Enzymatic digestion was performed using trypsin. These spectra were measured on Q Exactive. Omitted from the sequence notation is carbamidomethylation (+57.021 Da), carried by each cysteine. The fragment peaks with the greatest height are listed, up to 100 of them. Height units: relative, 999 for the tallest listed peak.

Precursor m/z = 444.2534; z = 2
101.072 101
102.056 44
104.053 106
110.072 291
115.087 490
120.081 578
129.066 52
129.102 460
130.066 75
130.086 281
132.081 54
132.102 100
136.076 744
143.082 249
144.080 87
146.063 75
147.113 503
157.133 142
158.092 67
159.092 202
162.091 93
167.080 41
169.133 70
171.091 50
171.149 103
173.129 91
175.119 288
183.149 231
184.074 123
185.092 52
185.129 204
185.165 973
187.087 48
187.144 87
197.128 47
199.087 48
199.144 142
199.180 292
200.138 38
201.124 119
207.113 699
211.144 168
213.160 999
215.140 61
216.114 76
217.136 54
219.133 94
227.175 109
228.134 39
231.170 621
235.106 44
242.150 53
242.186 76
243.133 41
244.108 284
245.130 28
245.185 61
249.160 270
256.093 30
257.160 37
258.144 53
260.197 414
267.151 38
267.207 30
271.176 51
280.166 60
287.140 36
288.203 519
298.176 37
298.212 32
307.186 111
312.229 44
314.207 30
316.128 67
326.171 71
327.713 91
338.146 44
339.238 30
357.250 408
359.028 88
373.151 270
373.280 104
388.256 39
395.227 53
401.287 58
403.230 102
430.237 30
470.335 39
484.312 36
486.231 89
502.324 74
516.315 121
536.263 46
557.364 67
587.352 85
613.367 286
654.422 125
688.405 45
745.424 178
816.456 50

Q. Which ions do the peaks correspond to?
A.
  102.06 imm E
  115.09 a2
  129.10 y1-H2O
  130.09 y1-NH3
  143.08 b2
  147.11 y1
  159.09 imm W
  242.19 y2-H2O
  260.20 y2
  373.28 y3
  484.31 y4-H2O
  502.32 y4
  688.41 y5
  745.42 y6
  816.46 y7

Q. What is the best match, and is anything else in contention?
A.
  AAGWEILK 99%

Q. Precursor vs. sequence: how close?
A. Calculated m/z: 444.2529; error: +1.1 ppm.

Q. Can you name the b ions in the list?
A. b2.

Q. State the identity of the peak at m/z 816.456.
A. The ion y7 accounts for m/z 816.456: the last 7 residues (AGWEILK), charge 1+.